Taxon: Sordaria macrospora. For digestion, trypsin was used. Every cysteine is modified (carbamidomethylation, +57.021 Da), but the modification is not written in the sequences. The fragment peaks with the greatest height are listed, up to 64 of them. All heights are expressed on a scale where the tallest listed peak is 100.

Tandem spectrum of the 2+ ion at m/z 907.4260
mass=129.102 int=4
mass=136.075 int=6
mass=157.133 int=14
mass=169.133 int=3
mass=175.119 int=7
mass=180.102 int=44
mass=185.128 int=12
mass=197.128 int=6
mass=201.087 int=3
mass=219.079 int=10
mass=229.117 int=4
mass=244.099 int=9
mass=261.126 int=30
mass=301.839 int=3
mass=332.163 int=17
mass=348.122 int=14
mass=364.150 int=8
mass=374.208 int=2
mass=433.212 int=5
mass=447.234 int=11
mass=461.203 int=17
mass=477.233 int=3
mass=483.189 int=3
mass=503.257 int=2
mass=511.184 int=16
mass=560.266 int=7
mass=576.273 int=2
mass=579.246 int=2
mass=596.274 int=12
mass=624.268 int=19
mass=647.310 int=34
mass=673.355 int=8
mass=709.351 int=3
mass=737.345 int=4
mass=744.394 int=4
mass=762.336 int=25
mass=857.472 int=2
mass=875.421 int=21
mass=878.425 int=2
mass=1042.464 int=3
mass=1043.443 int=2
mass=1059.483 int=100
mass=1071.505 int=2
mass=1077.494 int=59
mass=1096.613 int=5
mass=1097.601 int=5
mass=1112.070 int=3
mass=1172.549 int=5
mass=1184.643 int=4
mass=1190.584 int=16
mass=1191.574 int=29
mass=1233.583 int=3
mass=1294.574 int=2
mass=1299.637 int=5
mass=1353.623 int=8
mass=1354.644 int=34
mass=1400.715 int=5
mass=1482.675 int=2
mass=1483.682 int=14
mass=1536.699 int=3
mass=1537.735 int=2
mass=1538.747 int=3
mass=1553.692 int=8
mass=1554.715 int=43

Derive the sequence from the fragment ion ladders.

Neutral mass 1812.837 Da (precursor m/z 907.4260, 2+).

The y ladder begins at 19.018 (water plus a proton) and is read from the C-terminus:
y1 175.119: +156.101 = R
y(n) 447.234: +272.115 = residues not identified by this step
y(n) 576.273: +129.039 = E
y(n) 647.310: +71.037 = A
y(n) 762.336: +115.026 = D
y(n) 875.421: +113.085 = L/I
y(n) 1077.494: +202.073 = possibly A + M, or D + S
y(n) 1190.584: +113.090 = L/I
y(n) 1482.675: +292.091 = possibly E + Y
Remaining mass between the last y ion and MH+: 331.17 = residues not identified by this step

b series, read from the N-terminus, starting from a proton (1.007):
b2 261.126: +260.119 = possibly L/I + M(+15.99), or P + Y
b3 332.163: +71.037 = A
b4 461.203: +129.040 = E
b5 624.268: +163.065 = Y
b6 737.345: +113.077 = L/I

Combined: <260.119>AEYL<202.073>LDAE<272.115>R. These steps give only the mass of each gap. L is written for L/I.

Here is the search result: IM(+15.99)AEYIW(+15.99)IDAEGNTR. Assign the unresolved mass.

260.119: IM(+15.99), 260.119 by calculation
202.073: W(+15.99), 202.074 by calculation
272.115: GNT, 272.112 by calculation
The whole peptide comes to 1812.835 Da, against 1812.837 measured.

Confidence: good, 90%
Explained peaks: y9-H2O 1059.483, y9 1077.494, y6 647.310, b2 261.126, y7 762.336, y8 875.421, b5 624.268, b4 461.203, b3 332.163, y10 1190.584, internal-M(+15.99)AEY 511.184, internal-M(+15.99)AE 348.122, a5 596.274, y4 447.234, internal-M(+15.99)A 219.079, internal-AEY 364.150, b6-CH4SO 673.355, y1 175.119, b2-CH4SO 197.128, immonium Y 136.075, a4 433.212, b6 737.345, internal-ID 229.117, y13-NH3 1536.699, internal-AEYI 477.233, internal-AE 201.087, y5 576.273, y12 1482.675